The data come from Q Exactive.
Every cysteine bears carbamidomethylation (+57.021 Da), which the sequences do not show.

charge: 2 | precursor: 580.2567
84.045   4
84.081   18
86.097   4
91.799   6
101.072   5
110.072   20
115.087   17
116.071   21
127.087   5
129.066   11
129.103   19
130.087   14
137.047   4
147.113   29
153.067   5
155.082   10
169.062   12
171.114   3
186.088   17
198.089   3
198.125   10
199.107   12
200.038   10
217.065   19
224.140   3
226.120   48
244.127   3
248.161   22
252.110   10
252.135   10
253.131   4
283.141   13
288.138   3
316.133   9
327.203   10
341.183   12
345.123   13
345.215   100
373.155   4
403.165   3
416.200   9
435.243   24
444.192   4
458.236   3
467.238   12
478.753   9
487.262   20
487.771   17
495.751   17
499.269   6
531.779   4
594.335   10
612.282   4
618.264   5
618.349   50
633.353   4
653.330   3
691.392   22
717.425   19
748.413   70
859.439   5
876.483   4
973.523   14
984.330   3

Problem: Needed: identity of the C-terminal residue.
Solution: Lysine (K)

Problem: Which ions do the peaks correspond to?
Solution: y1 = 147.113, y2 = 248.161, y3 = 345.215, y6 = 618.349, b2 = 129.066, y1-H2O = 129.103, y1-NH3 = 130.087, y3-H2O = 327.203, y9-H3PO4 2+ = 467.238, y10-H3PO4 2+ = 495.751, b3-H3PO4 = 198.089, b4-H3PO4 = 345.123, b5-H3PO4 = 444.192, b7-H3PO4 = 618.264, a2 = 101.072, imm K-NH3 = 84.081

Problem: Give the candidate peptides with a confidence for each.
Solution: AGS[+79.9663]M[+15.9949]VSSVPTK (confidence 0.99)

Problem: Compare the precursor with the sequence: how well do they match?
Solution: Error -0.3 ppm vs. calculated m/z 580.2569.